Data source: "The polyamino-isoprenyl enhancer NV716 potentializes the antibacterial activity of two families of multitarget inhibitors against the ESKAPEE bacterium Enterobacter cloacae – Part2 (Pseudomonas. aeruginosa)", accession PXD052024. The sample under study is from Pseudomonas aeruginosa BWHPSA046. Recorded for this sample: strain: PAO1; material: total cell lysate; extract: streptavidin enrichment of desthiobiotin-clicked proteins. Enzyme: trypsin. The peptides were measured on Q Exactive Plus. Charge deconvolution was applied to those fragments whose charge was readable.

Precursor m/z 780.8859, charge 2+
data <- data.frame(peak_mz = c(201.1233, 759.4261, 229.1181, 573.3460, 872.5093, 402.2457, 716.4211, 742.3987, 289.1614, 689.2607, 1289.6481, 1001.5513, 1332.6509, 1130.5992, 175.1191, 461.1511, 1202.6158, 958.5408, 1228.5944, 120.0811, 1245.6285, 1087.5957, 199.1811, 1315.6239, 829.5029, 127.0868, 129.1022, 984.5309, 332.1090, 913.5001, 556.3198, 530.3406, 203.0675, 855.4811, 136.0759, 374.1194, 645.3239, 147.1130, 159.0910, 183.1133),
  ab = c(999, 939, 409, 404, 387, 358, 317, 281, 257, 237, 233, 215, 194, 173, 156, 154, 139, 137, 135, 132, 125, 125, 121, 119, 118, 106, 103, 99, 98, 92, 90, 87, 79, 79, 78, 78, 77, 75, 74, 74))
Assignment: DLSDEEIWK[+43.0058]LNR [90%]
Precursor mass error: -0.5 ppm; Bonds covered: 10 of 11; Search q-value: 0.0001; Protein: Pyruvate dehydrogenase E1 component (aceE, Q59637); Protein's organism: Pseudomonas aeruginosa; Residues the ladder does not order: D1-L2
Peak labels: 159.0910 (Imm-W), 175.1191 (y1), 201.1233 (a2), 203.0675 (int. SD), 229.1181 (b2), 289.1614 (y2), 332.1090 (int. SDE), 374.1194 (int. DEE), 402.2457 (y3), 461.1511 (int. SDEE), 556.3198 (y4-NH3), 573.3460 (y4), 689.2607 (b6), 742.3987 (y5-NH3), 759.4261 (y5), 855.4811 (y6-NH3), 872.5093 (y6), 984.5309 (y7-NH3), 1001.5513 (y7), 1130.5992 (y8), 1228.5944 (y9-NH3), 1245.6285 (y9), 1315.6239 (y10-NH3), 1332.6509 (y10)